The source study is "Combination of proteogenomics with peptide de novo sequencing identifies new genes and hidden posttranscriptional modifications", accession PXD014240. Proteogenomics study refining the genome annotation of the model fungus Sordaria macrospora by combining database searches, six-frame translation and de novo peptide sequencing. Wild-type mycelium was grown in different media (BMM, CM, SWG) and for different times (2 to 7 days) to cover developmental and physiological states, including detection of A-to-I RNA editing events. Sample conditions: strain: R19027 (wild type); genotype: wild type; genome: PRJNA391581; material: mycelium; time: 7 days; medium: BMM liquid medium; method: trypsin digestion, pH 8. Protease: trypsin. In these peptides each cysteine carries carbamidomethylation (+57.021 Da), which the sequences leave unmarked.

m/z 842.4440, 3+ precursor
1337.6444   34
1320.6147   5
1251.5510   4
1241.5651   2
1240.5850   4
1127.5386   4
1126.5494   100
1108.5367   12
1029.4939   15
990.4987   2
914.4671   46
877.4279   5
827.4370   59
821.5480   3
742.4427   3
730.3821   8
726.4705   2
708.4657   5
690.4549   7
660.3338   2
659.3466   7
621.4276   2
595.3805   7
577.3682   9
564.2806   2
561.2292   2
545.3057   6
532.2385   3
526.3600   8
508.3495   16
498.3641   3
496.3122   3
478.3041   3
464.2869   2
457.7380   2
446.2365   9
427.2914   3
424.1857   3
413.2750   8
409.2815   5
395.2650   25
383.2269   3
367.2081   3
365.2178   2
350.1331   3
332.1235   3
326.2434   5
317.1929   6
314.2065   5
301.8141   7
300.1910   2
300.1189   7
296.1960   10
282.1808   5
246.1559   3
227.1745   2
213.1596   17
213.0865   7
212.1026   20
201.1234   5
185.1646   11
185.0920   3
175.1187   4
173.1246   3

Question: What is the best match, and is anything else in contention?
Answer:
1. VLLSIISLFSDPNPDSPANVEAAR (high, 99%)

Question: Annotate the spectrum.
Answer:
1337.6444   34 y13
1320.6147   5 y13-NH3
1251.5510   4 ?
1241.5651   2 ?
1240.5850   4 y12
1127.5386   4 ?
1126.5494   100 y11
1108.5367   12 y11-H2O
1029.4939   15 y10
990.4987   2 ?
914.4671   46 y9
877.4279   5 ?
827.4370   59 y8
821.5480   3 b8-H2O
742.4427   3 ?
730.3821   8 y7
726.4705   2 b7
708.4657   5 b7-H2O
690.4549   7 ?
660.3338   2 ?
659.3466   7 y6
621.4276   2 b6-H2O
595.3805   7 ?
577.3682   9 ?
564.2806   2 ?
561.2292   2 ?
545.3057   6 y5
532.2385   3 ?
526.3600   8 b5
508.3495   16 b5-H2O
498.3641   3 a5
496.3122   3 ?
478.3041   3 ?
464.2869   2 ?
457.7380   2 y9(2+)
446.2365   9 y4
427.2914   3 LLSI internal
424.1857   3 DPNP internal
413.2750   8 b4
409.2815   5 ?
395.2650   25 b4-H2O
383.2269   3 ?
367.2081   3 ?
365.2178   2 ?
350.1331   3 FSD internal
332.1235   3 FSD-H2O internal
326.2434   5 b3
317.1929   6 y3
314.2065   5 LLS internal
301.8141   7 ?
300.1910   2 ?
300.1189   7 SDP internal
296.1960   10 LLS-H2O internal
282.1808   5 ?
246.1559   3 y2
227.1745   2 LL internal
213.1596   17 b2
213.0865   7 DP internal
212.1026   20 PN internal
201.1234   5 LS internal
185.1646   11 a2
185.0920   3 SP internal
175.1187   4 y1
173.1246   3 ?

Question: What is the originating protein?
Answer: Ubiquitin-conjugating enzyme E2 2 (SMACR_00799, A0A8S8ZYS3), residues 124 to 147.

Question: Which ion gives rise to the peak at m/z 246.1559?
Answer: At m/z 246.1559: y2, corresponding to the last 2 residues (AR), charge 1+.